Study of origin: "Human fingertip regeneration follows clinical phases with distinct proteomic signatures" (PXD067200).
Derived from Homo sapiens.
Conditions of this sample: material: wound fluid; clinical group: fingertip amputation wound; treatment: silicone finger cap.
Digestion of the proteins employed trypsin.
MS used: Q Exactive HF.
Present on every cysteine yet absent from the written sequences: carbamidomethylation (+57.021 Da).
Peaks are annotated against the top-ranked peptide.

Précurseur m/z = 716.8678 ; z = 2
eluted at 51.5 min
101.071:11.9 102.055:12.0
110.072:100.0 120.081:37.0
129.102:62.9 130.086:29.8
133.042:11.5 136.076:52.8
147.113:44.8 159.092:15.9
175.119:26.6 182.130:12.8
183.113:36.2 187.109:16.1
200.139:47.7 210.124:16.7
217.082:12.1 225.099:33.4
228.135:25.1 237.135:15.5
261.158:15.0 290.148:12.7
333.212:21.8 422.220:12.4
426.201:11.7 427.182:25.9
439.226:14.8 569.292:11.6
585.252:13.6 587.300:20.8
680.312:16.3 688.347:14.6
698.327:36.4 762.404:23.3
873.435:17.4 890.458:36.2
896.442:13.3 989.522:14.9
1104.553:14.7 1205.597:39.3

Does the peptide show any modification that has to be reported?
Negative.

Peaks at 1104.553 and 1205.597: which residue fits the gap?
The gap comes to 101.044. The residue that fits is threonine (T), residue mass 101.048.

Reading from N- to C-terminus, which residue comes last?
Lysine (K).

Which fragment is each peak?
y1 = 147.113 | y3 = 333.212 | y7 = 762.404 | y8 = 890.458 | y9 = 989.522 | y10 = 1104.553 | y11 = 1205.597 | b2 = 228.135 | y1-H2O = 129.102 | y1-NH3 = 130.086 | y8-NH3 = 873.435 | b2-H2O = 210.124 | b4-H2O = 426.201 | b4-NH3 = 427.182 | a1 = 101.071 | a2 = 200.139

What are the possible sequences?
QVTDVQDNSISVK 99%

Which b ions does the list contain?
b2.

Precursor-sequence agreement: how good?
A theoretical m/z of 716.8675 puts the error at +0.4 ppm.